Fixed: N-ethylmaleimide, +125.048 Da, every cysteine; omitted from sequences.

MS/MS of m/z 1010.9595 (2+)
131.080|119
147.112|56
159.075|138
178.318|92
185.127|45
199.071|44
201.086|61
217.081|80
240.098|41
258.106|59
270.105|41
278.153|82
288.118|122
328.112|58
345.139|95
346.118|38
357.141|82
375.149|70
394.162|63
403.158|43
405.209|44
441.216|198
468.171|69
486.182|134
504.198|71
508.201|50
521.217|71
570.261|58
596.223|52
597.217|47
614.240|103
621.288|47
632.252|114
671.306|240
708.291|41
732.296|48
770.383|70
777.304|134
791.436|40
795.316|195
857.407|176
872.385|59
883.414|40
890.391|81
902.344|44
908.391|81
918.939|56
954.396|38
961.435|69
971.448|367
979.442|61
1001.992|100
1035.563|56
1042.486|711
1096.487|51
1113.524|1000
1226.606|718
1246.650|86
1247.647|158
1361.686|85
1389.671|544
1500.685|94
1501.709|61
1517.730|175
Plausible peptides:
- SAESEQYLAANSVTEYMK - confident, 99%
Molecular formula: C86H133N21O33S; Error: -2.5 ppm; Intensity explained: 80%; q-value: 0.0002; Termini: one end was not made by the enzyme; Stretches of unproven order: S1-A2, S12-V13
Ion assignments: 131.080 a2, 147.112 y1, 159.075 b2, 185.127 int(LA), 199.071 int(ES-H2O), 201.086 int(AE), 217.081 int(ES), 240.098 int(EQ-H2O), 258.106 int(EQ), 270.105 b3-H2O, 278.153 y2, 288.118 b3, 345.139 int(SEQ), 357.141 b4-H2O, 375.149 b4, 394.162 int(TEY), 441.216 y3, 486.182 b5-H2O, 504.198 b5, 508.201 int(SEQY), 570.261 y4, 614.240 b6-H2O, 632.252 b6, 671.306 y5, 777.304 b7-H2O, 795.316 b7, 857.407 y7, 890.391 b8-H2O, 908.391 b8, 961.435 b9-H2O, 971.448 y8, 979.442 b9, 1042.486 y9, 1096.487 y10-NH3, 1113.524 y10, 1226.606 y11, 1389.671 y12, 1517.730 y13

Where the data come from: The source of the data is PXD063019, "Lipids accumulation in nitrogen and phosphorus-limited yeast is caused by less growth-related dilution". The study covers Yarrowia lipolytica and Rhodotorula toruloides. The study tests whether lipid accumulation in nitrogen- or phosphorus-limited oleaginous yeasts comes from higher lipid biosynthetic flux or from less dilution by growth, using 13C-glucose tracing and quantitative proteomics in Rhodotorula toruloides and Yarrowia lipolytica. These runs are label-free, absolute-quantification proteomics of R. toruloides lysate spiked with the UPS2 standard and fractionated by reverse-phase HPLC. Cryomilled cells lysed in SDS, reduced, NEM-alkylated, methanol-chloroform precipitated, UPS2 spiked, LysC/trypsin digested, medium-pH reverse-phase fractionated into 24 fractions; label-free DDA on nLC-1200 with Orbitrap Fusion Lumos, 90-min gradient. Conditions of this sample: strain: IFO0880; material: cells; method: label-free data-dependent acquisition, Orbitrap Fusion Lumos. Proteolysis: trypsin. Fragmentation = HCD.